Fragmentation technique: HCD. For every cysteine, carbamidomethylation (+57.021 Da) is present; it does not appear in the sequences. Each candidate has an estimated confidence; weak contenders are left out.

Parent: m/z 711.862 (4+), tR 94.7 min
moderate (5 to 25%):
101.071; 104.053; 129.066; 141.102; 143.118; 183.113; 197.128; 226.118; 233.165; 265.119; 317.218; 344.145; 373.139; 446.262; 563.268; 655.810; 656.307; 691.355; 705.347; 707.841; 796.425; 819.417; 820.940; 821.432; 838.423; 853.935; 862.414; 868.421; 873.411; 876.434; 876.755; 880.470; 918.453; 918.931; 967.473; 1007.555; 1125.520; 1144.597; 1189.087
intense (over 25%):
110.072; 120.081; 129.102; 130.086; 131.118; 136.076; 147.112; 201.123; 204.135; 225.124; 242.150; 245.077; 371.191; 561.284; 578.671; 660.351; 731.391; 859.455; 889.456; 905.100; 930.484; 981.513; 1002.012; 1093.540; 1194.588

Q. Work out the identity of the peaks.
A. 147.112: y1 +K; 204.135: y2 +G; 317.218: y3 +L; 446.262: y4 +E; 561.284: y5 +D; 660.351: y6 +V; 731.391: y7 +A; 859.455: y9 +GA; 930.484: y10 +A; 1093.540: y11 +Y; 1194.588: y12 +T; 820.940: y16++; 889.456: y17++ +H; 1002.012: y19++ +PQ; 868.421: y24+++; 242.150: b2 +LQ; 371.191: b3 +E; 707.841: b12++; 876.434: b15++ +HVT; 705.347: b19+++; 129.102: y1-H2O; 130.086: y1-NH3; 880.470: y17-H2O++; 225.124: b2-NH3; 129.066: int(AG); 183.113: int(VT-H2O); 201.123: int(VT); 226.118: int(QP); 245.077: int(DE); 265.119: int(TY); 344.145: int(EVD); 101.071: imm(Q); 110.072: imm(H); 136.076: imm(Y)

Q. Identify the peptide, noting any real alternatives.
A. LQEVDEQPQHPLHVTYAGAAVDELGK
Probability: 99%

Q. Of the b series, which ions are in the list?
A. b2, b3, b12, b15 and b19.

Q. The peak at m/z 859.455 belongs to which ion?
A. The annotation at m/z 859.455 is y9, which stands for the last 9 residues (GAAVDELGK), charge 1+.